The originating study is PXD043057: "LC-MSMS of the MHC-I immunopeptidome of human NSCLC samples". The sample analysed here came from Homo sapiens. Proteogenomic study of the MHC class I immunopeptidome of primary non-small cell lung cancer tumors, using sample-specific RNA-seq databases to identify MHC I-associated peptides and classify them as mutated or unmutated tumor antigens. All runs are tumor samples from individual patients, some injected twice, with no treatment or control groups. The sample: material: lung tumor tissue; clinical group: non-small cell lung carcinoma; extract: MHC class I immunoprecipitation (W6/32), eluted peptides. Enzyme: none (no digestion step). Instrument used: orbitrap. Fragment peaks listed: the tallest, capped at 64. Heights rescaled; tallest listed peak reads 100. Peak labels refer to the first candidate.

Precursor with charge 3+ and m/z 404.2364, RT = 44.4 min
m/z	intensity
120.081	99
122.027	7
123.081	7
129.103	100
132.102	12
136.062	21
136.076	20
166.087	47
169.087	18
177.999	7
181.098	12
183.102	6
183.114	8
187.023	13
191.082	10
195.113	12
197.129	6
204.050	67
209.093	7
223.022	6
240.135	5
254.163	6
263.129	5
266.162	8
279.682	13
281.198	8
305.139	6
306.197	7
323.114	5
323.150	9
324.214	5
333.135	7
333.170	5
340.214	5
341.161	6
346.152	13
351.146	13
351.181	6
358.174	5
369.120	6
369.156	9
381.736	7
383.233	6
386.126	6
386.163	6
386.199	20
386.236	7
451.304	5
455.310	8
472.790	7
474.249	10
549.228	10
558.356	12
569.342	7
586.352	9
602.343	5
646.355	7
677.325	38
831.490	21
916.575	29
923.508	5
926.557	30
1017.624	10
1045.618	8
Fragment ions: y1 166.087, b2 209.093, b3 346.152, b4 474.249, b5 602.343, b7 831.490, b8++ 472.790, b9 1045.618, b2-H2O 191.082, b8-H2O 926.557, a2 181.098, a9 1017.624, imm(F) 120.081
Sequence: [Gln->pyro-Glu]-QPHKKTKITF
Match confidence: 99%
Close rivals: none in contention
Modifications: cyclisation to pyroglutamate on the N-terminus | Monoisotopic mass: 1209.6870 Da | Precursor error: +0.3 ppm | Explained intensity: 30% | Cleavages seen: 7 of 9 | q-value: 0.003 | Protein match: NBPF family member NBPF15 (NBPF15, Q8N660) | Protein positions: 222-231 | Neutral mass: 1209.687 Da